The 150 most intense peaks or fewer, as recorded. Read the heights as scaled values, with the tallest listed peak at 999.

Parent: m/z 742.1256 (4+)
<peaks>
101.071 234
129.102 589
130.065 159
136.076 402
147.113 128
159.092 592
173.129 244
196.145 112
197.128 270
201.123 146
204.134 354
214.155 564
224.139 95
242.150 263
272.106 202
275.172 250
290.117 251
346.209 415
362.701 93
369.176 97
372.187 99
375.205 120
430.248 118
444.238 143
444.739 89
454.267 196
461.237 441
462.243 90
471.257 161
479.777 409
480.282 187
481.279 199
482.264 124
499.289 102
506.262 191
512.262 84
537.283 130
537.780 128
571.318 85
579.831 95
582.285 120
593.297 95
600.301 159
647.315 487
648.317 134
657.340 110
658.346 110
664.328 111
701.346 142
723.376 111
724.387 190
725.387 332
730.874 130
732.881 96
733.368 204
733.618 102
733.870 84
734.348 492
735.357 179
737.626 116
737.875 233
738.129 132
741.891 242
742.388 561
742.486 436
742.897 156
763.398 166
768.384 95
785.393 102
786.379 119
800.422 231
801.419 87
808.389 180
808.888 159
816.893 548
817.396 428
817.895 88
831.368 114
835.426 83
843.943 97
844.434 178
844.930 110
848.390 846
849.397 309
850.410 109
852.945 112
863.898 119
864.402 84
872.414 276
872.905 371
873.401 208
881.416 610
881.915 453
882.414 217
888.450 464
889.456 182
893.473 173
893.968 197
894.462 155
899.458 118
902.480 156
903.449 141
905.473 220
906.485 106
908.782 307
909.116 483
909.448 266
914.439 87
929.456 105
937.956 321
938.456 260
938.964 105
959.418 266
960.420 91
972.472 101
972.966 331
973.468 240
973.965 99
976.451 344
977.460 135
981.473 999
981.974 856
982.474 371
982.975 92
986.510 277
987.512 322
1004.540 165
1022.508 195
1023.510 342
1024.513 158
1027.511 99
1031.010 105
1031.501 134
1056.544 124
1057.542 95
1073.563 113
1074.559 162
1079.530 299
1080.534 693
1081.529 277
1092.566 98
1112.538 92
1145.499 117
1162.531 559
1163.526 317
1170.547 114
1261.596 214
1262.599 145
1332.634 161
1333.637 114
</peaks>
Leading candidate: QLSGIKDYVSLEGDKAVWQNSWDAAGK
Reliability: 0.99
Modified residues: none
Calculated monoisotopic mass: 2964.4618 Da
Precursor error: +3.9 ppm
Protein: Protein translocase subunit SecA (secA, F0RFD6)
Position in protein: 139-165
Measured neutral mass: 2964.473 Da
Explained peaks: [(147.113, "y1 +K"), (204.134, "y2 +G"), (275.172, "y3 +A"), (346.209, "y4 +A"), (461.237, "y5 +D"), (647.315, "y6 +W"), (734.348, "y7 +S"), (848.390, "y8 +N"), (976.451, "y9 +Q"), (1162.531, "y10 +W"), (1261.596, "y11 +V"), (1332.634, "y12 +A"), (730.874, "y13++ +K"), (816.893, "y15++ +GD"), (881.416, "y16++ +E"), (937.956, "y17++ +L"), (981.473, "y18++ +S"), (1031.010, "y19++ +V"), (1112.538, "y20++ +Y"), (908.782, "y25+++"), (242.150, "b2 +QL"), (499.289, "b5 +SGI"), (905.473, "b8 +KDY"), (1004.540, "b9 +V"), (852.945, "b16++"), (902.480, "b17++ +V"), (129.102, "y1-H2O"), (831.368, "y8-NH3"), (959.418, "y9-NH3"), (1145.499, "y10-NH3"), (872.414, "y16-H2O++"), (872.905, "y16-NH3++"), (972.472, "y18-H2O++"), (972.966, "y18-NH3++"), (224.139, "b2-H2O"), (369.176, "b4-NH3"), (481.279, "b5-H2O"), (482.264, "b5-NH3"), (725.387, "b7-NH3"), (362.701, "b7-H2O++"), (888.450, "b8-NH3"), (444.238, "b8-H2O++"), (987.512, "b9-NH3"), (1073.563, "b10-H2O"), (537.283, "b10-H2O++"), (843.943, "b16-H2O++"), (844.434, "b16-NH3++"), (893.473, "b17-H2O++"), (986.510, "b18-H2O++"), (101.071, "a1"), (214.155, "a2"), (737.626, "parent-H2O++++"), (173.129, "LS-CO internal"), (201.123, "LS internal"), (372.187, "GDKA internal"), (506.262, "KDYV internal"), (136.076, "Y immonium"), (159.092, "W immonium"), (444.739, "b8-H2O++ 13C"), (462.243, "y5 13C"), (537.780, "b10-H2O++ 13C"), (648.317, "y6 13C"), (735.357, "y7 13C"), (737.875, "parent-H2O++++ 13C"), (738.129, "parent-H2O++++ 13C2"), (817.396, "y15++ 13C"), (817.895, "y15++ 13C2"), (844.930, "b16-NH3++ 13C"), (849.397, "y8 13C"), (873.401, "y16-NH3++ 13C"), (881.915, "y16++ 13C"), (882.414, "y16++ 13C2"), (889.456, "b8-NH3 13C"), (893.968, "b17-H2O++ 13C"), (894.462, "b17-H2O++ 13C2"), (909.116, "y25+++ 13C"), (909.448, "y25+++ 13C2"), (938.456, "y17++ 13C"), (938.964, "y17++ 13C2"), (960.420, "y9-NH3 13C"), (973.468, "y18-NH3++ 13C"), (973.965, "y18-NH3++ 13C2"), (977.460, "y9 13C"), (981.974, "y18++ 13C"), (982.474, "y18++ 13C2"), (982.975, "y18++ 13C3"), (1163.526, "y10 13C"), (1262.599, "y11 13C"), (1333.637, "y12 13C")]

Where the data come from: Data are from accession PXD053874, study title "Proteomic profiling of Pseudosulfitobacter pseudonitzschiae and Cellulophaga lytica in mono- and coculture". Species in the dataset: Cellulophaga lytica and Pseudosulfitobacter pseudonitzschiae. Sample details: material: cells from agar colonies; medium: RMAR agar (1.2% agar). Digestion: trypsin. Mass spectrometer: Orbitrap Exploris 480. Fragmentation method: HCD.